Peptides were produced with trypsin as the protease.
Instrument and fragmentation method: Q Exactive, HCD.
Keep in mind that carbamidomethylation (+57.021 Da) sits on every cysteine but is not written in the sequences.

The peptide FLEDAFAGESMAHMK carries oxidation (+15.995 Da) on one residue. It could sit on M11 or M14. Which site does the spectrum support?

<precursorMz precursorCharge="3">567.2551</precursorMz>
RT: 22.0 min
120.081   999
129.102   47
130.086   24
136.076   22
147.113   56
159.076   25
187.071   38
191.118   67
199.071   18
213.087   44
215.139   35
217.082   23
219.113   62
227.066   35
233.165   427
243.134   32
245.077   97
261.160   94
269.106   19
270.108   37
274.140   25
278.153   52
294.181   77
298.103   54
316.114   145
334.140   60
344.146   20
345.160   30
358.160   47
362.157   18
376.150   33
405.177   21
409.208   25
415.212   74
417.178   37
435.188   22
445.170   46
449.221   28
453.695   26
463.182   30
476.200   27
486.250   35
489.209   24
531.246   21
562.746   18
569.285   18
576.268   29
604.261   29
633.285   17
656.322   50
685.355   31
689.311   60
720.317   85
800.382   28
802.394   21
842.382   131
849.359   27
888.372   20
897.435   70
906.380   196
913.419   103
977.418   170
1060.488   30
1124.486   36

The site turns out to be M11: FLEDAFAGESM(ox)AHMK. Placement on M11 fits y2 at 278.153, y3 at 415.212 and y4 at 486.250; placement on M14 does not.

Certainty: near certain, 99%
Assignments: 120.081 [imm F], 129.102 [y1-18], 130.086 [y1-17], 147.113 [y1], 159.076 [int DA-28], 187.071 [int DA], 191.118 [int AF-28], 199.071 [int ES-18], 215.139 [int LE-28], 217.082 [int ES], 219.113 [int AF], 227.066 [int ED-18], 233.165 [a2], 243.134 [int LE], 245.077 [int ED], 261.160 [b2], 269.106 [int HM], 278.153 [y2], 298.103 [int EDA-18], 316.114 [int EDA], 334.140 [int DAF], 358.160 [int LED], 405.177 [int DAFA], 415.212 [y3], 453.695 [y8^2], 463.182 [int EDAF], 486.250 [y4], 489.209 [y9^2], 562.746 [y10^2], 569.285 [y5-64], 576.268 [b5], 633.285 [y5], 656.322 [y6-64], 720.317 [y6], 842.382 [y8-64], 849.359 [y7], 888.372 [y8-18], 906.380 [y8], 913.419 [y9-64], 977.418 [y9], 1060.488 [y10-64], 1124.486 [y10]